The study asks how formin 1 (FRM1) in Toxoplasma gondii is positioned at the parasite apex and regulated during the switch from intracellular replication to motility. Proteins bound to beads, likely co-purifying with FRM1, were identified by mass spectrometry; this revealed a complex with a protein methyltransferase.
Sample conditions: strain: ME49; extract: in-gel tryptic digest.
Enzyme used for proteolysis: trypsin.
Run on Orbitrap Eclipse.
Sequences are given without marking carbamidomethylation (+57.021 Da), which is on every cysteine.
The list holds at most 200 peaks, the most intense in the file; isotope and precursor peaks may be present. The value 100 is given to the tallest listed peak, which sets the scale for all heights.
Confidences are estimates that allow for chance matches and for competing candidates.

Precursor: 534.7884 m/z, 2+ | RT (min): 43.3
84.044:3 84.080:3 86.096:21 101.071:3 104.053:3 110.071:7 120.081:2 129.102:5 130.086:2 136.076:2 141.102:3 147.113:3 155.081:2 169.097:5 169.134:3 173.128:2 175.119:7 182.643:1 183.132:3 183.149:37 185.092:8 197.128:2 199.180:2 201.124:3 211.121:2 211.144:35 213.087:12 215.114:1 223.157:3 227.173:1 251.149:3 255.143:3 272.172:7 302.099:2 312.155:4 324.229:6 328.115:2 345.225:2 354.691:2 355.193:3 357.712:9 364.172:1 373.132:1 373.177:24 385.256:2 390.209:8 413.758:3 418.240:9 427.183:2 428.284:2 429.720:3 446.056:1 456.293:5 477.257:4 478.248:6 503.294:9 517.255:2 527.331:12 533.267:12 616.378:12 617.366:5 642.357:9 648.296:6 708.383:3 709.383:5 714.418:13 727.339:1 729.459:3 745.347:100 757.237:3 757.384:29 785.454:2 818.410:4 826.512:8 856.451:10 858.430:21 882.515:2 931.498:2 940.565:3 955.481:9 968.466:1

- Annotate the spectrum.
  175.119 y1, 418.240 y4, 648.296 y6, 745.347 y7, 373.177 y7++, 858.430 y8, 429.720 y8++, 955.481 y9, 478.248 y9++, 211.144 b2, 324.229 b3, 727.339 y7-H2O, 364.172 y7-H2O++, 183.149 a2, 302.099 internal-DDA, 328.115 internal-PDD, 86.096 immonium L/I

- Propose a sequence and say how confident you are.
  LPLPDDATAR
Probability correct: 99%
Could also be: none found
Likely interfering peptide: DPVDDAAIPR, 2+, precursor 534.77. Ions: 213.087 b2, 272.172 y2, 312.155 b3, 385.256 y3, 427.183 b4, 456.293 y4, 527.331 y5, 642.357 y6, 757.384 y7, 856.451 y8